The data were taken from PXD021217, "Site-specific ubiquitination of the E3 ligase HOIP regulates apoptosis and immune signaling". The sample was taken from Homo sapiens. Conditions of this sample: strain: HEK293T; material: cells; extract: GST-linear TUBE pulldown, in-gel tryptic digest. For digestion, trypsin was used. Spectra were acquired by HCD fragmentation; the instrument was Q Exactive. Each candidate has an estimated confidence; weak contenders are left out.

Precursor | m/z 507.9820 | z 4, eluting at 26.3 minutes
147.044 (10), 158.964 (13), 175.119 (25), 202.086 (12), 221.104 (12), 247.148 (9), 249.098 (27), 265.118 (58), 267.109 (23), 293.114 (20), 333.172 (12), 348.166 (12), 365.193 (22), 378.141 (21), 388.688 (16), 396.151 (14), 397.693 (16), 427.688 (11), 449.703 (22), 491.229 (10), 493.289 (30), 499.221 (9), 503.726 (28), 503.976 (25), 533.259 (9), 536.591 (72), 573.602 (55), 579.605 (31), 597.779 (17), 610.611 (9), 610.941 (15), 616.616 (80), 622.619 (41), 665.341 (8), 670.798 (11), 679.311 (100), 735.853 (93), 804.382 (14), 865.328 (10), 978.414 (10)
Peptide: YEEHLYERDEGDKW(kyn)R
Estimated probability: 90%
Precursor mass error: +0.8 ppm
Taxon: Schistosoma japonicum
Marked peaks: 175.119 -> y1, 247.148 -> y3^2, 249.098 -> internal-EH-H2O, 265.118 -> a2, 267.109 -> internal-EH, 293.114 -> b2, 333.172 -> y5^2, 348.166 -> y2-NH3, 365.193 -> y2, 378.141 -> internal-EEH-H2O, 388.688 -> y6-H2O^2, 396.151 -> internal-EEH, 397.693 -> y6^2, 491.229 -> internal-GDKW(kyn), 493.289 -> y3, 503.726 -> p-NH3^4, 503.976 -> p-NH3^4 isotope, 533.259 -> y8^2, 536.591 -> y12^3, 579.605 -> y13^3, 597.779 -> y9^2, 622.619 -> y14^3, 665.341 -> y5, 670.798 -> y10-NH3^2, 679.311 -> y10^2, 735.853 -> y11^2, 804.382 -> y12^2